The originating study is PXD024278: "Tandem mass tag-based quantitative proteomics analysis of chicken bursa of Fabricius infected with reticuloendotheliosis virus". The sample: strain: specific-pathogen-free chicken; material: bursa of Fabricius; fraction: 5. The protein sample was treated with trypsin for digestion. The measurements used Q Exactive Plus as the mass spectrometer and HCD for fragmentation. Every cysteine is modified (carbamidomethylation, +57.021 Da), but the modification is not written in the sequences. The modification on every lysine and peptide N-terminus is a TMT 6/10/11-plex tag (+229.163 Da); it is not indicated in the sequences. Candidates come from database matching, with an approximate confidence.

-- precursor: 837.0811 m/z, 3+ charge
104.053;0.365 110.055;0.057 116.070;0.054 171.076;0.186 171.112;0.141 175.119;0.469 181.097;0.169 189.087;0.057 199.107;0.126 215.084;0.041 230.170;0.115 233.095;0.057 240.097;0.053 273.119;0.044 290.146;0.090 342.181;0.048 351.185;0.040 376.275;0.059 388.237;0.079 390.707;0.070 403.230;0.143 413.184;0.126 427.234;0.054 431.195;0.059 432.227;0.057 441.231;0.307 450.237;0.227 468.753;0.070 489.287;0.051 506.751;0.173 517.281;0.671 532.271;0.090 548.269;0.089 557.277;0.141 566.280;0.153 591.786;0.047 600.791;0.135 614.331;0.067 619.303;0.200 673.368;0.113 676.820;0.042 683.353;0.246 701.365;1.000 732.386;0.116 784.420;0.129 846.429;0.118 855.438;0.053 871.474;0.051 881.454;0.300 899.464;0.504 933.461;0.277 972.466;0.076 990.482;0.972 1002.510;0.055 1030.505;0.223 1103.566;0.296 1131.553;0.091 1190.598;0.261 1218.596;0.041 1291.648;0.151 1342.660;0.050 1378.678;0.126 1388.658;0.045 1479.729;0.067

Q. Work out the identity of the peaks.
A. immonium M 104.053; internal-TS-H2O 171.076; internal-LG 171.112; y1 175.119; internal-PT-H2O 181.097; internal-TS 189.087; internal-PT 199.107; internal-TM-H2O 215.084; whole tag 230.170; internal-TM 233.095; y2-NH3 273.119; y2 290.146; b2 388.237; y3 403.230; internal-PTMT 431.195; a3 489.287; b3 517.281; y4 532.271; b4 614.331; y5 619.303; a5 673.368; b5-H2O 683.353; b5 701.365; y6 732.386; y7 846.429; a7 871.474; b7-H2O 881.454; b7 899.464; y8 933.461; y9-H2O 972.466; y9 990.482; a8 1002.510; b8 1030.505; y10 1103.566; b9 1131.553; y11 1190.598; y12 1291.648; y13 1378.678; b12-H2O 1388.658; y14 1479.729

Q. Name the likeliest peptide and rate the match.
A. {"SAEPSPTMTSTSLGSNLSELDR": 0.99}

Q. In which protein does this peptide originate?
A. Paxillin (PXN, P49024), residues 126 to 147.

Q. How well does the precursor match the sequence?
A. Calculated m/z: 837.0812; error: -0.1 ppm.